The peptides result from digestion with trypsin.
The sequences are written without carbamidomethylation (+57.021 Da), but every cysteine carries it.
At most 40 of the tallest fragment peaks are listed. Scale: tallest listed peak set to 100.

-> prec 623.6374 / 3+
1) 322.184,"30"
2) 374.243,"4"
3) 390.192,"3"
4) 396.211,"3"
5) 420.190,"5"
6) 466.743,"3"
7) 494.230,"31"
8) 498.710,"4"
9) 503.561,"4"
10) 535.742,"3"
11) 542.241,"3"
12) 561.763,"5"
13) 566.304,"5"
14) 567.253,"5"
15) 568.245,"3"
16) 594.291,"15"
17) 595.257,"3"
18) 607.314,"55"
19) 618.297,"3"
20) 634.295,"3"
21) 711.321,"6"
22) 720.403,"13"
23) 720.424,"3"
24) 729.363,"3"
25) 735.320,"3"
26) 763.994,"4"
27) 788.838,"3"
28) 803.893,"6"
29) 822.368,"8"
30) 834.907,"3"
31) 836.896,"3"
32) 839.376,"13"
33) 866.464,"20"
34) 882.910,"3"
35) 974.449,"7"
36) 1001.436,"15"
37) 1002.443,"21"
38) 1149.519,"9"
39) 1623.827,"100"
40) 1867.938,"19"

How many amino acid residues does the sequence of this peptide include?
It contains 15 residues.

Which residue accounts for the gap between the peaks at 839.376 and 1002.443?
Subtraction gives 163.067, which matches the residue mass of tyrosine (Y) (163.063).

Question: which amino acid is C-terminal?
R (arginine).

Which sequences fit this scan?
NMPRPDQYFILGDFR, 0.99

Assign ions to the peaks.
322.184 y2, 374.243 internal FIL, 420.190 b7^2, 494.230 y4, 594.291 internal PRPDQ, 607.314 y5, 711.321 b6, 720.403 y6, 803.893 y13-17^2, 822.368 b7-17, 839.376 b7, 974.449 a8, 1002.443 b8, 1149.519 b9, 1623.827 y13

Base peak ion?
m/z: 1623.827 | Ion: y13 | Description: the last 13 residues (PRPDQYFILGDFR), charge 1+

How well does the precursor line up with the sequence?
theoretical_mz=623.6419; error=-7.3 ppm.